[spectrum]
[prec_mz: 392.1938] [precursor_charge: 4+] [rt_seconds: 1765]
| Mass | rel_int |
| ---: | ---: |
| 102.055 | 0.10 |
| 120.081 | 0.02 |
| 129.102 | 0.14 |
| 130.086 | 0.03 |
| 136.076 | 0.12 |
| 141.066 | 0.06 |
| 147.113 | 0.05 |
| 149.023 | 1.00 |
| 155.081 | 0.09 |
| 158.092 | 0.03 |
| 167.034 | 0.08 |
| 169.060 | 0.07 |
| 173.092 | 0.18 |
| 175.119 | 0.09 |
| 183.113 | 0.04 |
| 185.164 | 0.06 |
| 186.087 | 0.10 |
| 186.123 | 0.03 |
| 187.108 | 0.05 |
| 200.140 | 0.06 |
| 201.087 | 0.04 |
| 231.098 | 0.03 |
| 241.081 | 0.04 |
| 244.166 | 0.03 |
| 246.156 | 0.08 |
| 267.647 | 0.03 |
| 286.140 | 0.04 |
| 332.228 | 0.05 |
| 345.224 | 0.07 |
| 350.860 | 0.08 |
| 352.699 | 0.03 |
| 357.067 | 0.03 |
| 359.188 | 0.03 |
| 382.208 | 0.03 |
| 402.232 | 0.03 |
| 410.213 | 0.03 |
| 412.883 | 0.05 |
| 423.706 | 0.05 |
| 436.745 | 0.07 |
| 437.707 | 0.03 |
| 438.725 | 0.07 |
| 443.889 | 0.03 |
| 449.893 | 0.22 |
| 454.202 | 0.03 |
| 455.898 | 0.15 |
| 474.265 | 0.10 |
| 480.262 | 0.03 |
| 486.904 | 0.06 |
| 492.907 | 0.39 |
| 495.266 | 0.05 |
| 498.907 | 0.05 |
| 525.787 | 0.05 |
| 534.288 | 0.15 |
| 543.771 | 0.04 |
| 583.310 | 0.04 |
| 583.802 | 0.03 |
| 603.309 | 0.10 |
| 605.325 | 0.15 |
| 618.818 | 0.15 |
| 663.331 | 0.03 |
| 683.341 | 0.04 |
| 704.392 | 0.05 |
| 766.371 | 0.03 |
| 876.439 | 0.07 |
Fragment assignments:
175.119 y1 +R
246.156 y2 +A
345.224 y3 +V
474.265 y4 +E
603.309 y5 +E
766.371 y6 +Y
525.787 y8++ +RK
350.860 y8+++
618.818 y10++ +AD
412.883 y10+++
683.341 y11++ +E
455.898 y11+++
498.907 y12+++ +E
201.087 b2 +AE
158.092 y1-NH3
173.092 a2
102.055 immonium E
136.076 immonium Y
Sequence: AEEADRKYEEVAR (very high)
Modified residues: none; Calculated monoisotopic mass: 1564.7481 Da; Intensity explained: 28%; Observed mass: 1564.746 Da
Probable second peptide in the scan: ANLGDVASDGKK/3 at m/z 392.21, with y1 147.113, b2 186.087, y3 332.228, y5 534.288, y6 605.325, y7 704.392, y9 876.439

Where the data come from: Source species: Homo sapiens. The study asks which proteins released by acute myeloid leukemia blasts, either as soluble secreted factors or in extracellular vesicles such as exosomes, might mediate apoptosis resistance as measured by the Anti-Apoptotic Index. This part holds 10 runs in two series (A and B, five each). Spectra were acquired by HCD fragmentation.